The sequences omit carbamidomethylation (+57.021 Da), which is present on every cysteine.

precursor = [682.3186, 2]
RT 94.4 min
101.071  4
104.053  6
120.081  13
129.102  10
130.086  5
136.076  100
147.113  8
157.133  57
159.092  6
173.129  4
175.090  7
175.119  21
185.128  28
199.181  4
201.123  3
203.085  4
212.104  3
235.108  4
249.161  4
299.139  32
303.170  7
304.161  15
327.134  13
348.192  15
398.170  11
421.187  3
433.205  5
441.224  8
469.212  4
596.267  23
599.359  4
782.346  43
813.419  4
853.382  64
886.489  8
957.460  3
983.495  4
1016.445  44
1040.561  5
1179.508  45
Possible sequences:
1. AIYYAWYEER (prob. 99%)
Modifications: none; Calculated mass: 1362.6245 Da; Explained intensity: 81%; Bond coverage: 8 of 9; From protein: Cilia- and flagella-associated protein 251 (CFAP251, Q8TBY9); Position in protein: 418-427; Observed mass: 1362.623 Da; Stretches of unproven order: A1-I2
Interpreted peaks:
mz,ion
136.08,immonium Y
853.38,y6
157.13,a2
1179.51,y8
1016.45,y7
782.35,y5
299.14,int YY-CO
185.13,b2
596.27,y4
175.12,y1
348.19,b3
304.16,y2
327.13,int YY
398.17,int YYA
159.09,immonium W
433.21,y3
235.11,int YA
421.19,int YAW

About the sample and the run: The specimen is from Homo sapiens. Experimental condition: material: ejaculated spermatozoa. Cleavage enzyme: trypsin. Method used for fragmentation: HCD.